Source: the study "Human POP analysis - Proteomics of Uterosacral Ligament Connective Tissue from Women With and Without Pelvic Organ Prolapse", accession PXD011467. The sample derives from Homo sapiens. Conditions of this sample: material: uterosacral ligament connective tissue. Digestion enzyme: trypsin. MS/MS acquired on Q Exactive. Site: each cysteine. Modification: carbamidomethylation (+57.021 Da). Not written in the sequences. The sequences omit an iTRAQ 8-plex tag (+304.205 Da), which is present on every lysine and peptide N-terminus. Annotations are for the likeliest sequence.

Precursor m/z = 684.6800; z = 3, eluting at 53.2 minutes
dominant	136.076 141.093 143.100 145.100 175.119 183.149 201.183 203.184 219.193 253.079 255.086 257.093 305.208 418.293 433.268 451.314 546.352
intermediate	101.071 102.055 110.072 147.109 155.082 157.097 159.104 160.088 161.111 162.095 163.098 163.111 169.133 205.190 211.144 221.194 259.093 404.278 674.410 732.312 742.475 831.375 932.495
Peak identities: imm. Y = 136.08, y1 = 175.12, b1 = 418.29, y5 = 732.31, y6 = 831.38
Interpretation: LSSVTAADTAVYYCAR, probable
Elemental formula: C82[13C]7H142N23[15N]O29S; Theoretical neutral mass: 2051.0300 Da; Mass error: -5.8 ppm; Explained intensity: 14%; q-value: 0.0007; Order not fixed by the main ion series: S2-A10, Y12-A15